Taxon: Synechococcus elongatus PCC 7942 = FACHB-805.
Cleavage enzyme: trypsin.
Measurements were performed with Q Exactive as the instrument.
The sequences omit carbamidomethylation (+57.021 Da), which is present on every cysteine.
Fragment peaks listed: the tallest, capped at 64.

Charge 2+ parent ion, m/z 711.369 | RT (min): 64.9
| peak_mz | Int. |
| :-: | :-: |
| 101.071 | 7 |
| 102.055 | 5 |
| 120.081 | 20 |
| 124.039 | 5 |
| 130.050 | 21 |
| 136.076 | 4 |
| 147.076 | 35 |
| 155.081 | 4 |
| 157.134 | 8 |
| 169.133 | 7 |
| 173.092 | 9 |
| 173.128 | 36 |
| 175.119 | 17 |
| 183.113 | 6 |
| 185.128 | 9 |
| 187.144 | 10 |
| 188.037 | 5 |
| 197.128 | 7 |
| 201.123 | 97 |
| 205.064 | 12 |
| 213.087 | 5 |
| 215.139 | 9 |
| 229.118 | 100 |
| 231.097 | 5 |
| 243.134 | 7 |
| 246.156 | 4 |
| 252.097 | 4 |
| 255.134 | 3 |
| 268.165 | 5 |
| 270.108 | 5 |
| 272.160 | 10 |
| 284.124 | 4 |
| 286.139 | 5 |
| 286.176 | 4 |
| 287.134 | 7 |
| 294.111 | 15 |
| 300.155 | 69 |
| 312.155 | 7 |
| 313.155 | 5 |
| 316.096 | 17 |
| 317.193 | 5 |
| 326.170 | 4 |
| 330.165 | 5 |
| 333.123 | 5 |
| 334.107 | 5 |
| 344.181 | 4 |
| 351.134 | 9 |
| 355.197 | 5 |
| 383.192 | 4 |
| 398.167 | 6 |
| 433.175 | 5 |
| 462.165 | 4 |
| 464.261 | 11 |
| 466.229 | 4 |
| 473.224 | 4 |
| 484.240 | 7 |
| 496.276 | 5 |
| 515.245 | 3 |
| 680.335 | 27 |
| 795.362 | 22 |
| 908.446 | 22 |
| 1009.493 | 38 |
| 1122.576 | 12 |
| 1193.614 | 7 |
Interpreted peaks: 175.119 is y1 +R | 246.156 is y2 +A | 317.193 is y3 +A | 464.261 is y4 +F | 680.335 is y6 +SE | 795.362 is y7 +D | 908.446 is y8 +L | 1009.493 is y9 +T | 1122.576 is y10 +L | 1193.614 is y11 +A | 229.118 is b2 +DL | 300.155 is b3 +A | 496.276 is b5-H2O | 201.123 is a2 | 272.160 is a3 | 157.134 is internal LA-CO | 185.128 is internal LA | 187.144 is internal LT-CO | 197.128 is internal LT-H2O | 215.139 is internal LT | 268.165 is internal ALT-H2O | 286.176 is internal ALT | 312.155 is internal TLD-H2O | 330.165 is internal TLD | 102.055 is imm. E | 120.081 is imm. F
Leading candidate: DLALTLDSEFAAR
Est. probability: 0.99
Alternatives: nothing close
Modifications: none; Formula: C62H100N16O22; Calculated monoisotopic mass: 1420.7198 Da; Matched intensity: 64%; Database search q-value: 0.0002